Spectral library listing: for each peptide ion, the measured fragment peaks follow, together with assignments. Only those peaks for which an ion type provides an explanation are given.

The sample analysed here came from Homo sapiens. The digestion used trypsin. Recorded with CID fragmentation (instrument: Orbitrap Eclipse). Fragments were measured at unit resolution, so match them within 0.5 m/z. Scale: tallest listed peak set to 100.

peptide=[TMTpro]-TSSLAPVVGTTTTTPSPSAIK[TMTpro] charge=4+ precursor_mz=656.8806
```
  (451.4 100) <y1>
  (802.6 53) <b14-H2O++ or y5-NH3>
  (502.4 52) <y7++>
  (553.0 46) <y8++>
  (603.6 46) <y9++>
  (701.5 45) <b12-H2O++>
  (564.5 42) <y2>
  (764.7 42) <b5>
  (410.3 35) <y5++>
  (752.0 34) <b13-H2O++>
  (530.5 32) <b8++>
  (783.7 27) <y13++>
  (635.7 19) <y3>
  (894.6 19) <b16-H2O++>
  (755.1 17) <y12++>
  (903.8 15) <b16++>
  (1031.1 14) <b19++>
  (811.6 13) <b14++>
  (600.5 12) <b10-H2O++>
  (704.6 11) <y11++ or y4-H2O>
  (761.3 10) <b13++>
  (1022.2 10) <b19-H2O++>
  (547.6 9) <y2-NH3>
  (636.7 9) <y3 iso1>
  (765.5 8) <b5 iso1>
  (282.7 8) <y2++>
```
Conf.: confident, 99%

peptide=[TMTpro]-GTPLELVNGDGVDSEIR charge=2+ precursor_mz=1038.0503
```
  (775.5 100) <y7>
  (1300.9 47) <b10>
  (504.4 42) <y4>
  (802.7 37) <b5>
  (915.8 24) <b6>
  (463.5 23) <b2>
  (1061.6 21) <y10>
  (1014.9 20) <b7>
  (1273.9 19) <y12>
  (1572.1 15) <b13>
  (673.6 13) <b4>
  (645.5 11) <a4>
  (619.5 10) <y5>
  (1613.2 10) <y15>
  (803.5 10) <b5 iso1>
  (362.5 8) <b1>
  (435.4 7) <a2>
  (1160.7 7) <y11>
  (947.6 7) <y9>
```
Conf.: confident, 99%

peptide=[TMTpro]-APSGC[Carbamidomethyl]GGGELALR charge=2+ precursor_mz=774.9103
```
  (1173.8 100) <y12>
  (376.3 40) <b1>
  (1077.7 16) <b9>
  (472.4 14) <y4>
  (1174.9 11) <y12 iso1>
  (989.7 8) <y10>
  (1375.0 5) <b12>
  (1190.9 3) <b10>
  (948.7 2) <b8>
  (601.5 2) <y5>
```
Conf.: confident, 99%

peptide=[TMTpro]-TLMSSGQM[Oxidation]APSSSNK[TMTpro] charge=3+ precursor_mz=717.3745
```
  (579.0 100) <b8++>
  (614.6 100) <b9++>
  (462.4 95) <y6++>
  (923.7 81) <y6>
  (924.7 52) <y6 iso1>
  (1227.9 44) <b9>
  (565.5 42) <y2>
  (1228.8 33) <b9 iso1>
  (498.2 30) <y7++>
  (650.5 25) <b3>
  (652.5 23) <y3>
  (1156.8 18) <b8>
  (571.3 18) <y8++>
  (663.2 18) <b10++>
  (451.5 18) <y1>
  (605.6 16) <b9-H2O++>
  (651.4 14) <b3 iso1>
  (566.4 12) <y2 iso1>
  (737.7 12) <b4>
  (826.6 10) <y5>
  (1009.7 8) <b7>
  (824.6 8) <b5>
  (906.6 8) <y6-NH3>
  (739.5 7) <y4>
  (519.5 7) <b2>
  (1157.8 6) <b8 iso1>
  (905.7 5) <y6-H2O>
```
Conf.: confident, 98%